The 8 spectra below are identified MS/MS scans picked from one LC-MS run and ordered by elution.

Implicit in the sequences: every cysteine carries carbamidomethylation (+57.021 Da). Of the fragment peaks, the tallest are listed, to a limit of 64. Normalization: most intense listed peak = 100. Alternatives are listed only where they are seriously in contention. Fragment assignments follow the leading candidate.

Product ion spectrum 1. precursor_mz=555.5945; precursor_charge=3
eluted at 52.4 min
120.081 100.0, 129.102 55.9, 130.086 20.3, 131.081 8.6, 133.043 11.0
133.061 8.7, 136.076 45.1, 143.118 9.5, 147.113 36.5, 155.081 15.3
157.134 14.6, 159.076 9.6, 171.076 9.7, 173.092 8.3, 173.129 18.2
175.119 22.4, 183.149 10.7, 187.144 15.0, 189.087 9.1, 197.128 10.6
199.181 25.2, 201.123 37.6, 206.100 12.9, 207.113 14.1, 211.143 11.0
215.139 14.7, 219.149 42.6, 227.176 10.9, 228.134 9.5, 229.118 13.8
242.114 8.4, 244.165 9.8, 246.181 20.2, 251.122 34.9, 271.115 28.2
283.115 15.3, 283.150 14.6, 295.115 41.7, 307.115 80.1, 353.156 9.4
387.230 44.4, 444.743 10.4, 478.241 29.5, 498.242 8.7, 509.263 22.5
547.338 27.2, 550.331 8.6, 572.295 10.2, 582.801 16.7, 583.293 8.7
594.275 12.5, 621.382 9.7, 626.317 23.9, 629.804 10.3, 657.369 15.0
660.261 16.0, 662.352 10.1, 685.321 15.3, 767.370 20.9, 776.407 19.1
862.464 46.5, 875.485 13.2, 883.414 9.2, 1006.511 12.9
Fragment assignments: 120.081 imm F, 129.102 y(1)-H2O, 130.086 y(1)-NH3, 147.113 y(1), 244.165 y(2), 251.122 a(2), 547.338 y(4), 572.295 y(9)²⁺, 629.804 y(10)²⁺, 662.352 y(5), 685.321 y(11)-NH3²⁺, 767.370 y(12)²⁺, 776.407 y(6), 875.485 y(7), 1006.511 y(8)
Assignment: MFQDHMVNDFRPK
Probability: 0.99

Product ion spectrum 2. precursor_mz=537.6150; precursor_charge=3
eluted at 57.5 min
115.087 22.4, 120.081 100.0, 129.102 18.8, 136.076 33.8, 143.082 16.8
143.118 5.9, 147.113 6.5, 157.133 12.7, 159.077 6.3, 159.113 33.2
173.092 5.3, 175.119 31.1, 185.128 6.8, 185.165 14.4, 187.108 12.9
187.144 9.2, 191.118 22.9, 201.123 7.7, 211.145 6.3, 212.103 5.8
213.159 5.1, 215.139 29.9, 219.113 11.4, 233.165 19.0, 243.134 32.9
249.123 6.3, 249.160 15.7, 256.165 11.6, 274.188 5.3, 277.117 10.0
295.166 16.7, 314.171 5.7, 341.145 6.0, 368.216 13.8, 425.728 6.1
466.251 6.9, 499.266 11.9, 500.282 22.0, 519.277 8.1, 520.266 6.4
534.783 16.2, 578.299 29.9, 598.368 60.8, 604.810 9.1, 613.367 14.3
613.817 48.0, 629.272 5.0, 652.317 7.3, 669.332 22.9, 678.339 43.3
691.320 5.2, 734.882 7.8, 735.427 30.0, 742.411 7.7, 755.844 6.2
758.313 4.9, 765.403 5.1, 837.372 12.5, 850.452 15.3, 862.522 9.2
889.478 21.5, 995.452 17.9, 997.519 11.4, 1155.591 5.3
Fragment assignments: 115.087 a(2), 120.081 imm F, 143.082 b(2), 157.133 AI-CO internal, 159.077 AS internal, 175.119 y(1), 185.128 AI internal, 185.165 IV-CO internal, 191.118 AF-CO internal, 212.103 PN internal, 213.159 IV internal, 215.139 IE-CO internal, 219.113 AF internal, 243.134 IE internal, 256.165 b(3), 274.188 y(2), 314.171 AIE internal, 368.216 y(6)²⁺, 425.728 y(7)²⁺, 499.266 y(8)²⁺, 534.783 y(9)²⁺, 578.299 y(10)²⁺, 598.368 y(5), 604.810 y(11)-H2O²⁺, 613.817 y(11)²⁺, 669.332 b(13)²⁺, 678.339 y(12)²⁺, 734.882 y(13)²⁺, 735.427 y(6), 850.452 y(7), 995.452 b(10)-H2O, 997.519 y(8), 1155.591 y(10)
Assignment: AAIEASAFDHPNIVR
Probability: 0.99

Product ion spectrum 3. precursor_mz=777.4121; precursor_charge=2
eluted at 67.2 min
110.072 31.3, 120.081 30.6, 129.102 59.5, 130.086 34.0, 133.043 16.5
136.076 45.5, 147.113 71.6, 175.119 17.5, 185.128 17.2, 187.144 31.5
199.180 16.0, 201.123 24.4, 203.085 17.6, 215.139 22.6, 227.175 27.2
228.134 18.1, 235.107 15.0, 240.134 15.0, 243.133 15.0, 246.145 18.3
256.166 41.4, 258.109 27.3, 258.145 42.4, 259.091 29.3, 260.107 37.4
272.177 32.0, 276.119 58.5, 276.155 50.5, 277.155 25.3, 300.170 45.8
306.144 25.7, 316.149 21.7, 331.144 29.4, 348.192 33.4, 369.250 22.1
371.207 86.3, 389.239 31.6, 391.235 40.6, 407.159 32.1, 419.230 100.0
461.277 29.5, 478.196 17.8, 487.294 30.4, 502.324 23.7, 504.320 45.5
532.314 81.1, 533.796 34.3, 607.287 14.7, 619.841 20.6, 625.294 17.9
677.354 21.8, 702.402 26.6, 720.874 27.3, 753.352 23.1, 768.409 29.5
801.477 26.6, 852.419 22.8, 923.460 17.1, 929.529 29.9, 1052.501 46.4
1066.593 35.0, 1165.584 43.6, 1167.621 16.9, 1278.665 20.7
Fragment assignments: 110.072 imm H, 129.102 y(1)-H2O, 130.086 y(1)-NH3, 147.113 y(1), 201.123 b(2), 258.145 y(2)-H2O, 276.155 y(2), 316.149 b(3), 389.239 y(3), 502.324 y(4), 533.796 y(9)²⁺, 607.287 b(6)-H2O, 619.841 y(11)²⁺, 625.294 b(6), 677.354 y(12)²⁺, 702.402 y(6), 720.874 y(13)²⁺, 753.352 b(7), 768.409 precursor-H2O²⁺, 801.477 y(7), 852.419 b(8), 923.460 b(9), 929.529 y(8), 1052.501 b(10), 1066.593 y(9), 1165.584 b(11), 1278.665 b(12)
Assignment: LSDATHQVAELLEK
Probability: 0.99

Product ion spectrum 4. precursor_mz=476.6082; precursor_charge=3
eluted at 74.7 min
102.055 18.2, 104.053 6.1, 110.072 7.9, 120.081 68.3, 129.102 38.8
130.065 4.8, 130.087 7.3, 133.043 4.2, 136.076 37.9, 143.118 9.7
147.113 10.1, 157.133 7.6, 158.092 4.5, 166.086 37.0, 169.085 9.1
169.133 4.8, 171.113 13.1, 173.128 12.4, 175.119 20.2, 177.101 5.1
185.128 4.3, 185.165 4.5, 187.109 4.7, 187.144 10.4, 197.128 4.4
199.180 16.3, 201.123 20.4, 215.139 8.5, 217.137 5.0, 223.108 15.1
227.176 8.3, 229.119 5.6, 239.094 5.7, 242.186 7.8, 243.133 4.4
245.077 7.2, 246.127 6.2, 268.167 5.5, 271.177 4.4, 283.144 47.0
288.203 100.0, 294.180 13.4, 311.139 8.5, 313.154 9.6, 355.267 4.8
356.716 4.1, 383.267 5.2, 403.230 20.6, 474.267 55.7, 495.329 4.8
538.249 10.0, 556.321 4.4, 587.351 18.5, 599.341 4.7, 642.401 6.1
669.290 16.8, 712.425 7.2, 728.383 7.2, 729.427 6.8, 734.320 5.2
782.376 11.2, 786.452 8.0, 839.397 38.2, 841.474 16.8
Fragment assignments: 102.055 imm E, 158.092 y(1)-NH3, 169.133 b(3)-H2O²⁺, 175.119 y(1), 242.186 b(2), 271.177 y(2)-NH3, 288.203 y(2), 294.180 y(5)²⁺, 355.267 b(3), 356.716 b(6)²⁺, 403.230 y(3), 474.267 y(4), 587.351 y(5), 712.425 b(6), 841.474 b(7)
Assignment: IKILEDEIADLR
Probability: 0.99

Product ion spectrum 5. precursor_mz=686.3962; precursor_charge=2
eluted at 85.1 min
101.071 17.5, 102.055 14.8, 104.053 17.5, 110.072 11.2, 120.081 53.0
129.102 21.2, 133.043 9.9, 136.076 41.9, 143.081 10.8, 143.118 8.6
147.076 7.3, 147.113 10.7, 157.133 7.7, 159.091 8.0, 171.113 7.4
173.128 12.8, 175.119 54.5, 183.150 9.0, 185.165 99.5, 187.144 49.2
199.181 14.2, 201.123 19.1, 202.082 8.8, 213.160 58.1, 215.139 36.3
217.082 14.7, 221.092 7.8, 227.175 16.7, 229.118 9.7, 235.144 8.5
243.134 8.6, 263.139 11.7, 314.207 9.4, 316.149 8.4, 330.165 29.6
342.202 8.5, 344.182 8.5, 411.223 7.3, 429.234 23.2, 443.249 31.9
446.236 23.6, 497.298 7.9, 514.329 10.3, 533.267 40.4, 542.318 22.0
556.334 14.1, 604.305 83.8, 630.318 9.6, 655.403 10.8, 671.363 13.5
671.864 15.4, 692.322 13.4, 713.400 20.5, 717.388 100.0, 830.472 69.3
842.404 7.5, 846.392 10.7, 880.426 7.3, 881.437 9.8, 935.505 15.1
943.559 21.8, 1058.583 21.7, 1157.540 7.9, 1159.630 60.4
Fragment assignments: 173.128 VT-CO internal, 175.119 y(1), 185.165 a(2), 199.181 LL-CO internal, 201.123 VT internal, 213.160 b(2), 217.082 TD internal, 227.175 LL internal, 229.118 DL internal, 314.207 b(3), 316.149 VTD internal, 330.165 TDL internal, 342.202 DLL internal, 411.223 b(4)-H2O, 429.234 b(4), 443.249 TDLL internal, 446.236 y(4), 533.267 y(5), 542.318 b(5), 604.305 y(6), 655.403 b(6), 717.388 y(7), 830.472 y(8), 943.559 y(9), 1058.583 y(10), 1159.630 y(11)
Assignment: LVTDLLIASGVDR
Probability: 0.99

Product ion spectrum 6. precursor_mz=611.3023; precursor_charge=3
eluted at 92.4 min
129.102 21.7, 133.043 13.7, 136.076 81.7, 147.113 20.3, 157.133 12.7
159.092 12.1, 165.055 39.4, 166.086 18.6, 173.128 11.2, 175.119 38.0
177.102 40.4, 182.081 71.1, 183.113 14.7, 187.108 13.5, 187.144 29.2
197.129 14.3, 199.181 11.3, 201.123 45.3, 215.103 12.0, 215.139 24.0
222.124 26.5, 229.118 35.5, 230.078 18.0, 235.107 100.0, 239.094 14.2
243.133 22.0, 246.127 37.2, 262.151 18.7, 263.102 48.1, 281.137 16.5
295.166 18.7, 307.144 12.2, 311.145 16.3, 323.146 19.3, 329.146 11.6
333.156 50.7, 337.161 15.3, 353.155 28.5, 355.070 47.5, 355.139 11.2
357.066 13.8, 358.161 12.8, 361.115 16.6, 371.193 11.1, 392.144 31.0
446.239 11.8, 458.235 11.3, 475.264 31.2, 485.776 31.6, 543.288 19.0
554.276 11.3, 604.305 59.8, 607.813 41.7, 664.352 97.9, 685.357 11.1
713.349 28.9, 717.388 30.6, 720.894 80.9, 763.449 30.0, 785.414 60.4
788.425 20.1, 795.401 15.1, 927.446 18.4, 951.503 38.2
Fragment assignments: 175.119 y(1), 201.123 a(2), 229.118 b(2), 262.151 y(2), 458.235 y(4)-NH3, 475.264 y(4), 554.276 b(5)-H2O, 604.305 y(5), 717.388 y(6), 788.425 y(7)
Assignment: IDLETIDDEALENVSR
Probability: 0.90

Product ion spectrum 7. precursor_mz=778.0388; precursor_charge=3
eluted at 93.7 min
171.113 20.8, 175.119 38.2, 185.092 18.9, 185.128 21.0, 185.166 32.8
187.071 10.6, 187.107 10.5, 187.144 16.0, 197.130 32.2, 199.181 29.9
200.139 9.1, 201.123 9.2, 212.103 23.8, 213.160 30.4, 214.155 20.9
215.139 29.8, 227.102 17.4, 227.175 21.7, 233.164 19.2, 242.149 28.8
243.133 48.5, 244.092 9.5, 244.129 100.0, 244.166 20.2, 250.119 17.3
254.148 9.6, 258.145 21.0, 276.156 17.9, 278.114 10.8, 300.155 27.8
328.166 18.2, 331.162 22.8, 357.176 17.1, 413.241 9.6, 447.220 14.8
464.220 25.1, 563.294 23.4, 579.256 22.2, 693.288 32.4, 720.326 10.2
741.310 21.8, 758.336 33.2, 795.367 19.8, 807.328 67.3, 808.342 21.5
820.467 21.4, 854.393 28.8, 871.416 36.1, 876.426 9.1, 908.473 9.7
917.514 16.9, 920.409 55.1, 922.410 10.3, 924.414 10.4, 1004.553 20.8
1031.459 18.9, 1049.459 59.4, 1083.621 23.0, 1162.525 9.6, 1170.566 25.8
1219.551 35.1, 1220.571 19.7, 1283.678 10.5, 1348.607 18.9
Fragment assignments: 185.128 b(2), 258.145 y(2)-H2O, 276.156 y(2), 300.155 LEG internal, 357.176 NEL internal, 413.241 LLEG internal, 464.220 y(4), 693.288 y(6), 741.310 b(7)-NH3, 758.336 b(7), 807.328 y(7), 854.393 b(8)-NH3, 871.416 b(8), 920.409 y(8), 1031.459 y(9)-H2O, 1049.459 y(9), 1170.566 b(11), 1219.551 y(11), 1348.607 y(12)
Assignment: LANDTNELLEGLELNNDGMEK
Probability: 0.99

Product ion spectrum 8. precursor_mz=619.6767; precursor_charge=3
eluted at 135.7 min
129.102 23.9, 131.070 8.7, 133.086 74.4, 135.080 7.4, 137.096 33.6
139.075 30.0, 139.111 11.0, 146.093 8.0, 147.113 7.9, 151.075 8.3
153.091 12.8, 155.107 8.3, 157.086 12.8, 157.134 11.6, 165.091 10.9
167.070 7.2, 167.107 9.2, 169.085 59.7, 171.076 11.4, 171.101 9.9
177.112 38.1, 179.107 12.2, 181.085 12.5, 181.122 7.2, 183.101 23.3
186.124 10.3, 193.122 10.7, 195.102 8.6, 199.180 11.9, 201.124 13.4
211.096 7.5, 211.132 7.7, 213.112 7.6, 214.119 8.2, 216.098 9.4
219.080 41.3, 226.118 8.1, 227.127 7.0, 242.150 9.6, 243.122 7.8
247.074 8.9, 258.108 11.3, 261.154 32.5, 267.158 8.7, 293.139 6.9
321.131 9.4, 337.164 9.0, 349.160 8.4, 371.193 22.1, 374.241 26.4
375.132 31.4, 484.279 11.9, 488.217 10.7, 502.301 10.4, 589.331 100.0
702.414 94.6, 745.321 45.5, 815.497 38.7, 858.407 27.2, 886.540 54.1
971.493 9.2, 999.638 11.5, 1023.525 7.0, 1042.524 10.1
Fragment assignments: 129.102 y(1)-H2O, 147.113 y(1), 179.107 y(3)-NH3²⁺, 201.124 IS internal, 216.098 SQ internal, 219.080 a(2), 242.150 QI internal, 247.074 b(2), 258.108 QE internal, 261.154 y(2), 371.193 IQE internal, 374.241 y(3), 375.132 b(3), 484.279 IQEL internal, 488.217 b(4), 502.301 y(4), 589.331 y(5), 702.414 y(6), 745.321 b(6), 815.497 y(7), 858.407 b(7), 886.540 y(8), 971.493 b(8), 999.638 y(9), 1042.524 b(9)
Assignment: DMQIQELLAIISQLNK
Probability: 0.99

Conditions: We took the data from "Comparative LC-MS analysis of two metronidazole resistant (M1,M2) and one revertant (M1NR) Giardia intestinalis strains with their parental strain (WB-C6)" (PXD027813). The sample analysed here came from Giardia lamblia ATCC 50803. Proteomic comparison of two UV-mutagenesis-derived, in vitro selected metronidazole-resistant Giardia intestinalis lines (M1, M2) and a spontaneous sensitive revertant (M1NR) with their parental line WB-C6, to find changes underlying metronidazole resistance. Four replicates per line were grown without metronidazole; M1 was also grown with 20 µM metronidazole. Proteins were digested with trypsin. Spectra from Q Exactive Plus, fragmentation method HCD.